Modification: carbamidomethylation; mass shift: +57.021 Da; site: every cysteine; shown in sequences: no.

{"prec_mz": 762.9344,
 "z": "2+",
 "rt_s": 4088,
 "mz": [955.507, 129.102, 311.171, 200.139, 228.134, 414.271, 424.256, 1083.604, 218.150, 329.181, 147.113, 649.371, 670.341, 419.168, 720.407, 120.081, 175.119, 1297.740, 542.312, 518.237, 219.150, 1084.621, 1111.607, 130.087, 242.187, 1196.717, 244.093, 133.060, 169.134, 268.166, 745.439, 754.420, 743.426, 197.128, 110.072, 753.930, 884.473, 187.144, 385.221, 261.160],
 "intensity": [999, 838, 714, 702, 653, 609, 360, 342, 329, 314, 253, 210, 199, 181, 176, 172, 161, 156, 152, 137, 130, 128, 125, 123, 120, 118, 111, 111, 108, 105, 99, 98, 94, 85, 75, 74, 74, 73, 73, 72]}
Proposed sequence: NITIKPDESLPVAK 0.99
Theoretical neutral mass: 1523.8559 Da
Precursor mass error: -1.1 ppm
Explained intensity: 77%
Bonds covered: 8 of 13
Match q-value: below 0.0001
Protein: Asparagine--tRNA ligase, cytoplasmic (NEMVEDRAFT_v1g184858, A7S2H8)
Protein's organism: Nematostella vectensis
Neutral mass: 1523.854 Da
Peak labels:
  955.507 y9
  129.102 y1-18
  311.171 b3-18
  200.139 a2
  228.134 b2
  414.271 y4
  424.256 b4-18
  1083.604 y10
  218.150 y2
  329.181 b3
  147.113 y1
  649.371 y12^2
  1297.740 y12
  1111.607 b10
  130.087 y1-17
  242.187 internal-IK
  169.134 internal-PV-28
  268.166 internal-PVA
  754.420 precursor-17^2
  743.426 y7
  197.128 internal-PV
  753.930 precursor-18^2

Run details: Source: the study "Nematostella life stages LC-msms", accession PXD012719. The analysed material came from Nematostella vectensis. Proteins were cut into peptides with trypsin. Mass spectrometer: Q Exactive. Fragmentation method: HCD.